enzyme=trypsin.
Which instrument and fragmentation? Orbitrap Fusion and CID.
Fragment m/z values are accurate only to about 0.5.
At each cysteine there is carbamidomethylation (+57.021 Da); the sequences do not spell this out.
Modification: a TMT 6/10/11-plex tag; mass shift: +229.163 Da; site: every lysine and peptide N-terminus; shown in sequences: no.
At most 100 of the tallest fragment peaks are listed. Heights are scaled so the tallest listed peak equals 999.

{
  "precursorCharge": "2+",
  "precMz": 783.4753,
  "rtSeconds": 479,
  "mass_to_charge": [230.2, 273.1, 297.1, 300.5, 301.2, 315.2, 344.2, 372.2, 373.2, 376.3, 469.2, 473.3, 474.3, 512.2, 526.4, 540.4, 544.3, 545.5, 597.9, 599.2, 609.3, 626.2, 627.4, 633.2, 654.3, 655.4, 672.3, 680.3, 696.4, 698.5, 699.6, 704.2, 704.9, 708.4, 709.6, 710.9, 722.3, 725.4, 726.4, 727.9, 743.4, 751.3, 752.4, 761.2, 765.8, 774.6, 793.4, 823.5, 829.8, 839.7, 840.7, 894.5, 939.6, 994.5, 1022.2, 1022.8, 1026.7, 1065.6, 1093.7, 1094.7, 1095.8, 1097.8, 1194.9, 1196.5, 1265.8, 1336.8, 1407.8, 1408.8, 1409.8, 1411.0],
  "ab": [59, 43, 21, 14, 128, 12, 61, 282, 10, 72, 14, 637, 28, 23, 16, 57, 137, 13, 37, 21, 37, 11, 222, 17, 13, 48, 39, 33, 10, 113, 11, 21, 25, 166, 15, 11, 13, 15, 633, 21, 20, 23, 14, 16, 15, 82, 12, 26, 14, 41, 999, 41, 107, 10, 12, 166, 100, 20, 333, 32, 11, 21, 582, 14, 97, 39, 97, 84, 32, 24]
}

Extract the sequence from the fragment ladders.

A neutral mass of 1564.936 Da follows from the precursor at m/z 783.4753 with charge 2+.

We read the y series from the C-terminus, starting from water plus a proton (19.018):
y1 376.3: +357.3 = K(+229.16)
y2 473.3: +97.0 = P
y3 544.3: +71.0 = A
y4 672.3: +128.0 = Q
y6 840.7: +168.4 = a gap consistent with A + P
y7 939.6: +98.9 = V
y8 1026.7: +87.1 = S
y9 1097.8: +71.1 = A
y10 1194.9: +97.1 = P
y11 1265.8: +70.9 = A
Delta mass, final y ion to intact peptide (MH+): 300.1 = A with the terminal +229.16

b series, N-terminal residue first, counted from a proton (1.007):
b1 301.2: +300.2 = A with the terminal +229.16
b2 372.2: +71.0 = A
b4 540.4: +168.2 = a gap consistent with A + P
b5 627.4: +87.0 = S
b6 726.4: +99.0 = V
b8 894.5: +168.1 = a gap consistent with A + P
b9 1022.8: +128.3 = Q
b10 1093.7: +70.9 = A
Mass difference, last b ion to MH+ minus H2O: 454.2 = a gap consistent with K(+229.16) + P

The steps fix AAPASV<gap 168.1>QAPK, where a mass stands for residues that they leave open.

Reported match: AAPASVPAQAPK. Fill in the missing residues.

PA weighs 168.090, for the gap of 168.1.
The peptide's calculated mass is 1564.934 Da.

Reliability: near certain
Annotation: y1 = 376.3, y2 = 473.3, y3 = 544.3, y4 = 672.3, y6 = 840.7, y7 = 939.6, y8 = 1026.7, y9 = 1097.8, y10 = 1194.9, y10 2+ = 597.9, y11 = 1265.8, b1 = 301.2, b2 = 372.2, b4 = 540.4, b5 = 627.4, b6 = 726.4, b8 = 894.5, b9 = 1022.8, b10 = 1093.7, y4-NH3 = 655.4, b5-H2O = 609.3, b6-H2O = 708.4, a1 = 273.1, a2 = 344.2, a5 = 599.2, a6 = 698.5, prec-H2O 2+ = 774.6, b2 isotope = 373.2, y2 isotope = 474.3, y3 isotope = 545.5, b6-H2O isotope = 709.6, b10 isotope = 1094.7